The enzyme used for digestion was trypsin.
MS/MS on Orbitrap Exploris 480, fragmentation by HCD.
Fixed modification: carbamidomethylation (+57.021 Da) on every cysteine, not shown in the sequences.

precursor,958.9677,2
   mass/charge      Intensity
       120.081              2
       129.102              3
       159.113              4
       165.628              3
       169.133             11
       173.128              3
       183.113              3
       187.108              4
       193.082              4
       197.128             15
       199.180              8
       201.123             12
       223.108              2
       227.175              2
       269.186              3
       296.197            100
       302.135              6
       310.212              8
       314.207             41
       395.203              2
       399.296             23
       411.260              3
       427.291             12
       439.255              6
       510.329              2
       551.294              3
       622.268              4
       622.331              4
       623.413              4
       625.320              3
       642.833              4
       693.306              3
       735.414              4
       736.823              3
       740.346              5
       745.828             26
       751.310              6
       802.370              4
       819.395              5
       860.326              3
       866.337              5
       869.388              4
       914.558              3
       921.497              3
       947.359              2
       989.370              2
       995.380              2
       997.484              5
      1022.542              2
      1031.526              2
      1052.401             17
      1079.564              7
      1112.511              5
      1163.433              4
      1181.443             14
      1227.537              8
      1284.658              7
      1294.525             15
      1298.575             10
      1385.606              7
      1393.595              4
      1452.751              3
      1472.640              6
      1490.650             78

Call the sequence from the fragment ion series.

The precursor ion (m/z 958.9677, charge 2+) has a neutral mass of 1915.921 Da.

y series, C-terminal residue first, counted from water plus a proton (19.018):
y2 193.082: +174.064 = a mass that would fit S + S
y ion 622.268: +429.186 = a gap, not read here
y ion 751.310: +129.042 = E
y ion 866.337: +115.027 = D
y ion 995.380: +129.043 = E
y ion 1052.401: +57.021 = G
y ion 1181.443: +129.042 = E
y ion 1294.525: +113.082 = L/I
y ion 1393.595: +99.070 = V
y ion 1490.650: +97.055 = P
Difference between MH+ and the last y ion: 426.28 = a gap, not read here

The b ladder begins at 1.007 (a proton) and is read from the N-terminus:
b2 201.123: +200.116 = a gap consistent with L/I + S, or T + V
b3 314.207: +113.084 = L/I
b4 427.291: +113.084 = L/I
b6 623.413: +196.122 = a gap consistent with P + V

From these steps alone: <200.116>LLPVLEGEDE<429.186><174.064>. Leu and Ile weigh the same, so both are written L.

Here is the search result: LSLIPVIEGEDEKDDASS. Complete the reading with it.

200.116: LS, 200.116 by calculation
429.186: KDDA, 429.186 by calculation
174.064: SS, 174.064 by calculation
Whole peptide: calculated 1915.926 Da, measured 1915.921.

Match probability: 0.99
Peak annotations: y2 (193.08), y6 (622.27), y7 (751.31), y8 (866.34), y9 (995.38), y10 (1052.40), y11 (1181.44), y12 (1294.53), y13 (1393.60), y14 (1490.65), y14^2 (745.83), y15^2 (802.37), b2 (201.12), b3 (314.21), b4 (427.29), b6 (623.41), y11-H2O (1163.43), y14-H2O (1472.64), y14-H2O^2 (736.82), b2-H2O (183.11), b3-H2O (296.20), a2 (173.13), a4 (399.30), PV-CO internal (169.13), PV internal (197.13), LI-CO internal (199.18), LI internal (227.18), IPV internal (310.21), SLIP internal (411.26), PVIE internal (439.26), PVIEGE internal (625.32)